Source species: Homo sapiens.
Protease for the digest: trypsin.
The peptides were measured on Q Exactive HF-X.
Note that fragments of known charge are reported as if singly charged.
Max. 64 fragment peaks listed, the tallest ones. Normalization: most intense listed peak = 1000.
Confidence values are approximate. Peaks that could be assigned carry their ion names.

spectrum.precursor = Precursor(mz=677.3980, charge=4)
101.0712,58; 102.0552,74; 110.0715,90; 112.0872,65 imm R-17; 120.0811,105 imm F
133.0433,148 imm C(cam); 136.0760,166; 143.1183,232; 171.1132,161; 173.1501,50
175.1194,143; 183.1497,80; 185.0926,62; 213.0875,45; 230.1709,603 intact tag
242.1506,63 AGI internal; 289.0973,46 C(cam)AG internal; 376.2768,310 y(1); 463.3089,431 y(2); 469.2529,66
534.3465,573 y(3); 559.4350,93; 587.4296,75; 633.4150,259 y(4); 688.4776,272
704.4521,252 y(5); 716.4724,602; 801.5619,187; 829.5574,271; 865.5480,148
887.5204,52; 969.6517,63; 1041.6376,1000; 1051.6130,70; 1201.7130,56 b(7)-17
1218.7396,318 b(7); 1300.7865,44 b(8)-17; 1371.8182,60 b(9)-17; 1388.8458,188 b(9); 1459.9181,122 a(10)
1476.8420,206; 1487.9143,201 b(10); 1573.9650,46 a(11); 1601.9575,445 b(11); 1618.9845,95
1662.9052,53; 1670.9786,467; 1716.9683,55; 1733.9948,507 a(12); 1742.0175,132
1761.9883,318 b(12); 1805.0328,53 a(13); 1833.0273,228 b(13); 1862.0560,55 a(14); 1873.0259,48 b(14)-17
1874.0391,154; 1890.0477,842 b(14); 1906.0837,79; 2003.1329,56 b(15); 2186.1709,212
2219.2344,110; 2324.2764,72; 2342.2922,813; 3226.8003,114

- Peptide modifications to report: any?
  Yes, record a TMT 6/10/11-plex tag on the N-terminus, a TMT 6/10/11-plex tag on K2, carbamidomethylation on C12 and a TMT 6/10/11-plex tag on K20.

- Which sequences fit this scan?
  1. (tmt)-GK(tmt)FGRVDVAVNC(cam)AGIAVASK(tmt): almost certain

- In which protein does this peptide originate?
  3-hydroxyacyl-CoA dehydrogenase type-2 (HSD17B10, Q99714), residues 80 to 99.

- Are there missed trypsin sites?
  Yes, 2: after K2 and R5.